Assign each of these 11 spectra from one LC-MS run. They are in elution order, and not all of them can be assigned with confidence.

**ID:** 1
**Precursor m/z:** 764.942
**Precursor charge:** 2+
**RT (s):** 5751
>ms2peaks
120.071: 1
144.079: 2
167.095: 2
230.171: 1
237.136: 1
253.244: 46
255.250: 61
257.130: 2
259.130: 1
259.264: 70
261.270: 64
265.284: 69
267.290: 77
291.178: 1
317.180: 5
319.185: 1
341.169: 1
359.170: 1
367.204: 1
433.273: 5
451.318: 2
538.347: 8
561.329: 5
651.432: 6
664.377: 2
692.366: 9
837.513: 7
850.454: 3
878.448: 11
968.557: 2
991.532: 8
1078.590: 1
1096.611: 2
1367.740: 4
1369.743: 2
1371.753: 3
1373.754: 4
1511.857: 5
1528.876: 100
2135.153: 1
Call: [TMTpro]-QQMWISK[TMTpro]
Reliability: strong, 90%
Close rivals: none
Ions assigned: 451.318 is y1 +K[TMTpro]; 538.347 is y2 +S; 651.432 is y3 +I; 837.513 is y4 +W; 968.557 is y5 +M; 1096.611 is y6 +Q; 433.273 is b1 +[TMTpro]-Q; 561.329 is b2 +Q; 692.366 is b3 +M; 878.448 is b4 +W; 991.532 is b5 +I; 1078.590 is y6-H2O; 664.377 is a3; 850.454 is a4; 1528.876 is precursor

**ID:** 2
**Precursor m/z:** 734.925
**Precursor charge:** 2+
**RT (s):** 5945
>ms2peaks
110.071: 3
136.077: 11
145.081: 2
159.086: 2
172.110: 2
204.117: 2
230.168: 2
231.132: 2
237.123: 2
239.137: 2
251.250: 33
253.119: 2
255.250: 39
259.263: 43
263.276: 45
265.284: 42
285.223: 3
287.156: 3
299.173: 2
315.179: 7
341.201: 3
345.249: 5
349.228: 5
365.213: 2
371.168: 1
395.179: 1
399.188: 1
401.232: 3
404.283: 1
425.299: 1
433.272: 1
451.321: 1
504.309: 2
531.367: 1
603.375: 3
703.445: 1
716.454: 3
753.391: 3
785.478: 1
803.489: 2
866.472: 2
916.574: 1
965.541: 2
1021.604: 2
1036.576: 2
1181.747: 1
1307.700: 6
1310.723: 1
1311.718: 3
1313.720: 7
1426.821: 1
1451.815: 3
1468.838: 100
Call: [TMTpro]-QAVLSLYASGR
Reliability: strong, 85%
Close rivals: none
Ions assigned: 753.391 is y7; 866.472 is y8 +L; 965.541 is y9 +V; 1036.576 is y10 +A; 433.272 is b1 +[TMTpro]-Q; 504.309 is b2 +A; 603.375 is b3 +V; 716.454 is b4 +L; 803.489 is b5 +S; 916.574 is b6 +L; 785.478 is b5-H2O; 1468.838 is precursor; 136.077 is Y immonium

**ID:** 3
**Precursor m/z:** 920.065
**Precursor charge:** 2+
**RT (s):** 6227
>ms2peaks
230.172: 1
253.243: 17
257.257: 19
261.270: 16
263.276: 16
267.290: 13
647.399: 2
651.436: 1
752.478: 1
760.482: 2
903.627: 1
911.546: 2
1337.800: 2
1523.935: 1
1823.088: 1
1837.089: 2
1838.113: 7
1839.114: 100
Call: [TMTpro]-SAALIQQATTVK[TMTpro]
Reliability: strong, 90%
Close rivals: none
Ions assigned: 651.436 is y3 +TVK[TMTpro]; 752.478 is y4 +T; 647.399 is b4; 760.482 is b5 +I; 911.546 is precursor-NH3++; 1839.114 is precursor

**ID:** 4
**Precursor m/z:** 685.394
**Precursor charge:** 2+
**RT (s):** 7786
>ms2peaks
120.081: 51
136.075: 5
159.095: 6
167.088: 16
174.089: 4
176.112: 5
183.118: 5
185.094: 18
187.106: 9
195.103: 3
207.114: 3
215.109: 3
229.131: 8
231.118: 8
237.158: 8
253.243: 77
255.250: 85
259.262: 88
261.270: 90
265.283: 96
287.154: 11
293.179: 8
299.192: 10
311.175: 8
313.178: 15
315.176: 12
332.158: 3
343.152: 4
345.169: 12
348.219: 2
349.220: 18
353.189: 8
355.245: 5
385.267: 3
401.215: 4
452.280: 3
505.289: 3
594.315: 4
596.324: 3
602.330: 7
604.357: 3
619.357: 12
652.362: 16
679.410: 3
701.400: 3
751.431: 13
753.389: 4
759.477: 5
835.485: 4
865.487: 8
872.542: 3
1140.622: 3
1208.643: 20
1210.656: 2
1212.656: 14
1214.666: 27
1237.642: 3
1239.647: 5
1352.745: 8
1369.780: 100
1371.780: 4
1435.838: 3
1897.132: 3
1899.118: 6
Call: no confident match

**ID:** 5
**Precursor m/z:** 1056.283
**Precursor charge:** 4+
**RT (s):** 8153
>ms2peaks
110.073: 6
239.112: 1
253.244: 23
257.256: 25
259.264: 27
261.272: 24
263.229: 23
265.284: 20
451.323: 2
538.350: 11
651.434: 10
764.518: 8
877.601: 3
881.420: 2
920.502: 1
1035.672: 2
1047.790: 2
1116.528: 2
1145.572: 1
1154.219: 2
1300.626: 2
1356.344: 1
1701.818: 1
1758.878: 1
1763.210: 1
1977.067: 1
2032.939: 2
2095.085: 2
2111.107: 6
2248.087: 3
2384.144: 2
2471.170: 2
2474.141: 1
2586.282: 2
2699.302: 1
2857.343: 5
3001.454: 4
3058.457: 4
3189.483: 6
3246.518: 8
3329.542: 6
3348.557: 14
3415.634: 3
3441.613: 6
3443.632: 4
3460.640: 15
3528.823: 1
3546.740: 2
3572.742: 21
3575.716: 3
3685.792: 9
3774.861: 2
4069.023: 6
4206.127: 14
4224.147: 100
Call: [TMTpro]-VLTVDARNHGDSPHSPDASYEAM[Oxidation]SQDIQDLLSK[TMTpro] via the M+1 peak
Reliability: weak, 55%
Close rivals: none
Ions assigned: 451.323 is y1 +K[TMTpro]; 538.350 is y2 +S; 651.434 is y3 +L; 764.518 is y4 +L; 110.073 is H immonium

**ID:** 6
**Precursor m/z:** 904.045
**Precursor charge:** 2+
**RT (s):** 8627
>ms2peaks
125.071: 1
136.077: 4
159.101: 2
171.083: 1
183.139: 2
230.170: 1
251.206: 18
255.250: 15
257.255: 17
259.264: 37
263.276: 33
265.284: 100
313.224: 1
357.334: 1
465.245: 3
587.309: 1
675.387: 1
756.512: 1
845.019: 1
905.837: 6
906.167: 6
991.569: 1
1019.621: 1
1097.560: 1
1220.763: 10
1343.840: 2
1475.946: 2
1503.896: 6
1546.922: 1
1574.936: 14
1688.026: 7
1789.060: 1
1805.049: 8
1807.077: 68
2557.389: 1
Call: [TMTpro]-C[Carbamidomethyl]PLLK[TMTpro]PWALT
Reliability: strong, 90%
Close rivals: none
Ions assigned: 587.309 is y5; 1019.621 is y6 +K[TMTpro]; 465.245 is b1 +[TMTpro]-C[Carbamidomethyl]; 675.387 is b3 +PL; 1220.763 is b5 +LK[TMTpro]; 1503.896 is b7 +PW; 1574.936 is b8 +A; 1688.026 is b9 +L; 1807.077 is precursor

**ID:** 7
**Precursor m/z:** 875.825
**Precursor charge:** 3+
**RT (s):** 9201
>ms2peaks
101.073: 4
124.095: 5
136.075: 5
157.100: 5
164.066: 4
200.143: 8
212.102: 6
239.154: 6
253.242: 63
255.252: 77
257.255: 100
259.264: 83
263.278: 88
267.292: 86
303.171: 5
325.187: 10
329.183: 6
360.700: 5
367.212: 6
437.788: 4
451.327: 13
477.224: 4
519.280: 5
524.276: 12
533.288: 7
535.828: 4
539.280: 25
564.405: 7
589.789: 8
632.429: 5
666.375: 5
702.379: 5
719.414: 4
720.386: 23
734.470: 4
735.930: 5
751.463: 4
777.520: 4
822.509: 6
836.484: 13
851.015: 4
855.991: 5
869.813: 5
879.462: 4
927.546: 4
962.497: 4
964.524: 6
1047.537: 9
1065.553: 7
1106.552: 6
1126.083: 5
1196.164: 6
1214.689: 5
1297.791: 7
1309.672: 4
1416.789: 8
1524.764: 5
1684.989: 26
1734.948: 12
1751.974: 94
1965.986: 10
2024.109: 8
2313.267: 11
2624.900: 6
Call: [TMTpro]-QGETPFTMLQSQVPNIVK[TMTpro]
Reliability: strong, 90%
Close rivals: none
Ions assigned: 451.327 is y1 +K[TMTpro]; 777.520 is y4 +NIV; 437.788 is y5++ +P; 720.386 is b4; 964.524 is b6 +PF; 1065.553 is b7 +T; 1309.672 is b9 +ML; 1524.764 is b11 +QS; 702.379 is b4-H2O; 1047.537 is b7-H2O; 869.813 is precursor-H2O+++

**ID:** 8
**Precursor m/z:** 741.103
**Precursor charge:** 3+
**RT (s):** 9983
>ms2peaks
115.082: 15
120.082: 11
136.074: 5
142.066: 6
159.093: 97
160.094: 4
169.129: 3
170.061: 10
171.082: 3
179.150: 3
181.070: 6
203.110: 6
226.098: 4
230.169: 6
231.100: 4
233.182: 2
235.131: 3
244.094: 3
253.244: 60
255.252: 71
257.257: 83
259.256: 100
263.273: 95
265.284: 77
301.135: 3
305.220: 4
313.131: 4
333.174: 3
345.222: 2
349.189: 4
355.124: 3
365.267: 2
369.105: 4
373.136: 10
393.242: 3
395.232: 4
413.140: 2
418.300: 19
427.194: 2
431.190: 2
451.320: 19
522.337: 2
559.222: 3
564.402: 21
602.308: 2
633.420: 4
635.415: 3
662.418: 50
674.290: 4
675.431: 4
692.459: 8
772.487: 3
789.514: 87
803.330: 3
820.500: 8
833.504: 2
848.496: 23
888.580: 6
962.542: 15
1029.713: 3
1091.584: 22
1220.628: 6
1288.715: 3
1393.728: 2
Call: [TMTpro]-LPFWNEEIVPQIK[TMTpro]
Reliability: very strong, 99%
Close rivals: none
Ions assigned: 451.320 is y1 +K[TMTpro]; 564.402 is y2 +I; 692.459 is y3 +Q; 789.514 is y4 +P; 888.580 is y5 +V; 418.300 is b1 +[TMTpro]-L; 662.418 is b3 +PF; 848.496 is b4 +W; 962.542 is b5 +N; 1091.584 is b6 +E; 1220.628 is b7 +E; 675.431 is y3-NH3; 772.487 is y4-NH3; 820.500 is a4; 355.124 is int NEE-H2O; 373.136 is int NEE; 674.290 is int PFWNE; 803.330 is int PFWNEE; 120.082 is F immonium; 159.093 is W immonium

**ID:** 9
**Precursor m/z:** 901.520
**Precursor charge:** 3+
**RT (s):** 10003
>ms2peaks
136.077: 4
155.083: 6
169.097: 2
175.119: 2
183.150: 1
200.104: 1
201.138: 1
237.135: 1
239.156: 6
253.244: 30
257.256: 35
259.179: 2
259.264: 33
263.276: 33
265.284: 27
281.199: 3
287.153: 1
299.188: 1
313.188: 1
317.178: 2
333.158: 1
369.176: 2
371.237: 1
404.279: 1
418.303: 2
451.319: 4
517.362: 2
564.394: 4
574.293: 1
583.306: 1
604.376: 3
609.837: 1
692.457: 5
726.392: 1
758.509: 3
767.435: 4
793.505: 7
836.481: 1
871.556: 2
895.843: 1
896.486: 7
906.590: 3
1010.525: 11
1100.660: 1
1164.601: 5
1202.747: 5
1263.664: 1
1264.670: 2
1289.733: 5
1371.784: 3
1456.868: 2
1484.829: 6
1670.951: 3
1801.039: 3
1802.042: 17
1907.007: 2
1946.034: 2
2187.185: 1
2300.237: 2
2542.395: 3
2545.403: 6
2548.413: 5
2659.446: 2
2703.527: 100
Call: [TMTpro]-LWYENPGVFSPAQLTQLK[TMTpro] via the M+3 peak
Reliability: strong, 90%
Close rivals: none
Ions assigned: 451.319 is y1 +K[TMTpro]; 564.394 is y2 +L; 692.457 is y3 +Q; 793.505 is y4 +T; 906.590 is y5 +L; 1202.747 is y8 +PAQ; 418.303 is b1 +[TMTpro]-L; 604.376 is b2 +W; 767.435 is b3 +Y; 896.486 is b4 +E; 1010.525 is b5 +N; 1164.601 is b7 +PG; 1263.664 is b8 +V; 1907.007 is b14; 836.481 is y13-H2O++; 136.077 is Y immonium; 1264.670 is b8 isotope

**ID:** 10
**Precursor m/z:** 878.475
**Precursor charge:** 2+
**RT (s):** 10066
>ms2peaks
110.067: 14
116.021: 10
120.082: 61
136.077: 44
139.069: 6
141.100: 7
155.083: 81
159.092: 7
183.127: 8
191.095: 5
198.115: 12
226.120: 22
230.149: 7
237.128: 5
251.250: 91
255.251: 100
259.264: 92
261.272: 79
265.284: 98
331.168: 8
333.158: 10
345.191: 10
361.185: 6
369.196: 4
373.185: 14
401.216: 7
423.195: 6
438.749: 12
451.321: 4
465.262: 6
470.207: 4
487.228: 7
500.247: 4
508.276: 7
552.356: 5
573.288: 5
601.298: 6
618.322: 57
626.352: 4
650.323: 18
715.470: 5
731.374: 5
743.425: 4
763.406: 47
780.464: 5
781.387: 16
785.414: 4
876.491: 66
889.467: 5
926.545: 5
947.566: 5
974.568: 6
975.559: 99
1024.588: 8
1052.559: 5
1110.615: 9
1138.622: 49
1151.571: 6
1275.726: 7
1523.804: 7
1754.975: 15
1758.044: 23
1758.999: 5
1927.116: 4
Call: [TMTpro]-GC[Carbamidomethyl]QLLVYPGAFNL
Reliability: moderate, 70%
Close rivals: none
Ions assigned: 618.322 is y6; 781.387 is y7 +Y; 650.323 is b3 +[TMTpro]-GC[Carbamidomethyl]Q; 763.406 is b4 +L; 876.491 is b5 +L; 975.559 is b6 +V; 1138.622 is b7 +Y; 601.298 is y6-NH3; 947.566 is a6; 226.120 is int PGA; 373.185 is int PGAF; 487.228 is int PGAFN; 120.082 is F immonium; 136.077 is Y immonium

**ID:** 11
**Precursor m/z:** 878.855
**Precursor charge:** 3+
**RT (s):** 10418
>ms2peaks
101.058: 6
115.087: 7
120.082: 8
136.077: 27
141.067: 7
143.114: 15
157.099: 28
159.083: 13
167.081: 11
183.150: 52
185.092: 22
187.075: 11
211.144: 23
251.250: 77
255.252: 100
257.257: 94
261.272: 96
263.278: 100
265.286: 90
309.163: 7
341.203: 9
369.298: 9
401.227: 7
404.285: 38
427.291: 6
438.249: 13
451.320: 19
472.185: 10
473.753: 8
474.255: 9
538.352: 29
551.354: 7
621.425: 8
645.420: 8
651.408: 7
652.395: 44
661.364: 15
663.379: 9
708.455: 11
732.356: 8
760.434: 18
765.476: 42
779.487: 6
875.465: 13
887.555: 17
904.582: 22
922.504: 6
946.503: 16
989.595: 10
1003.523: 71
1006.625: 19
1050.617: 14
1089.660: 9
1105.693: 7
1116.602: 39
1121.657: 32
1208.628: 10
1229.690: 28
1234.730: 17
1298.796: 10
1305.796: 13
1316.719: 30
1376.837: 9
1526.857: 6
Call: [TMTpro]-VPC[Carbamidomethyl]VDAGLISPLVQLLNSK[TMTpro] via the M+3 peak
Reliability: very strong, 99%
Close rivals: none
Ions assigned: 451.320 is y1 +K[TMTpro]; 538.352 is y2 +S; 652.395 is y3 +N; 765.476 is y4 +L; 1006.625 is y6 +QL; 1105.693 is y7 +V; 404.285 is b1 +[TMTpro]-V; 661.364 is b3 +PC[Carbamidomethyl]; 760.434 is b4 +V; 875.465 is b5 +D; 946.503 is b6 +A; 1003.523 is b7 +G; 1116.602 is b8 +L; 1229.690 is b9 +I; 1316.719 is b10 +S; 1526.857 is b12 +PL; 989.595 is y6-NH3; 1298.796 is y9-NH3; 472.185 is int PC[Carbamidomethyl]VD; 551.354 is int PLVQL

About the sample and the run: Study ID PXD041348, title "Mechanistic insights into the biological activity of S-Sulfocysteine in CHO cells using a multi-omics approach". The sample was obtained from Cricetulus griseus. Experimental condition: run type: fraction series; strain: CHO-K1 GS; material: cells; extract: tryptic peptides, high pH reversed-phase fraction; fraction: fraction 4. Digestion of the proteins employed trypsin. Acquisition was done on timsTOF Pro.